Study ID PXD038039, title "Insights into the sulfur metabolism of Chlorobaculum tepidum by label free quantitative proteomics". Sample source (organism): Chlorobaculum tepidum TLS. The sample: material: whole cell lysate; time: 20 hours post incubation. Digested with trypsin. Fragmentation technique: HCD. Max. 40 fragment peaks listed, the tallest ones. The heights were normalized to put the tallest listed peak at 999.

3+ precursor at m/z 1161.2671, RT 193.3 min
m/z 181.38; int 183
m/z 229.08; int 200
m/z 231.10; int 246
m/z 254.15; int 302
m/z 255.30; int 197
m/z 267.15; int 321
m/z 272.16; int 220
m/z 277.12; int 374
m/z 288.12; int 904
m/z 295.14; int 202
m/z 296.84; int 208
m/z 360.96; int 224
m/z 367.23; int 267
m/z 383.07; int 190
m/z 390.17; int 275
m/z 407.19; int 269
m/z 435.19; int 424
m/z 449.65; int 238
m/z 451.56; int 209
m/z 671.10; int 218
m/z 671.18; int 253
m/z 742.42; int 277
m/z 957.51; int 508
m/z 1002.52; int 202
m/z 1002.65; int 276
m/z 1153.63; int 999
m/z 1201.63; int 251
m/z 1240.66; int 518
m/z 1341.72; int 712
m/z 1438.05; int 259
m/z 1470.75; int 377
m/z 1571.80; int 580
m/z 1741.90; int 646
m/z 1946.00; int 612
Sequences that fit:
#1 TGEFFQSIGITILEGFGLTETSPVTNVNRPEK	good
Elemental formula: C156H245N39O51 | Calculated mass: 3480.7777 Da | Precursor mass error: +0.5 ppm | Explained intensity: 72% | Source protein: Long-chain-fatty-acid--CoA ligase, putative (CT1156, Q8KD98) | Species: Chlorobaculum tepidum | Neutral mass: 3480.779 Da
Identified fragments:
* 742.42 = y6
* 957.51 = y8
* 1153.63 = y10
* 1240.66 = y11
* 1341.72 = y12
* 1470.75 = y13
* 1571.80 = y14
* 1741.90 = y16
* 1946.00 = y18
* 1201.63 = y22++
* 288.12 = b3
* 435.19 = b4
* 407.19 = a4
* 231.10 = internal TE
* 254.15 = internal GIT-H2O
* 267.15 = internal FF-CO
* 272.16 = internal GIT
* 277.12 = internal EF
* 295.14 = internal FF